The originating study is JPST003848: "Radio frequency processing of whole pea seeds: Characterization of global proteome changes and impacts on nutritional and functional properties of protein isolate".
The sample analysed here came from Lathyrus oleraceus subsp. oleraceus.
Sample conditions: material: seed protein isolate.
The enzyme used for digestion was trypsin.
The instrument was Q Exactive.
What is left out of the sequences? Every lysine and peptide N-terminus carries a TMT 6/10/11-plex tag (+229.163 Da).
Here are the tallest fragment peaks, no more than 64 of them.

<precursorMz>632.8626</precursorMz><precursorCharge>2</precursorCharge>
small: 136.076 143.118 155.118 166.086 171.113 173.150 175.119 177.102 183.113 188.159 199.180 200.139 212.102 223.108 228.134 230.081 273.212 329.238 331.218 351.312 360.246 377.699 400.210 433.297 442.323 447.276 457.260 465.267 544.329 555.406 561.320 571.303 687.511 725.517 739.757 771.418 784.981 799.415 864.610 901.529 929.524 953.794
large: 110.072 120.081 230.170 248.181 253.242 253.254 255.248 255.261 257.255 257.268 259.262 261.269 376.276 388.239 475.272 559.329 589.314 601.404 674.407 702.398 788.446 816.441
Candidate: ASSNLNLLGF, 0.99
Elemental formula: C54[13C]4H94N13[15N]O17; Monoisotopic mass: 1263.7026 Da; Error: +6.4 ppm; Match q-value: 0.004; Measured neutral mass: 1263.711 Da; Termini: one end was not made by the enzyme; Stretches of unproven order: A1-S2
Ions assigned: 120.081 imm. F, 166.086 y1, 223.108 y2, 230.170 intact tag, 273.212 a1, 360.246 a2, 388.239 b2, 447.276 a3, 457.260 b3-H2O, 475.272 b3, 561.320 a4, 571.303 b4-H2O, 589.314 b4, 674.407 a5, 702.398 b5, 788.446 a6, 799.415 b6-NH3, 816.441 b6, 901.529 a7, 929.524 b7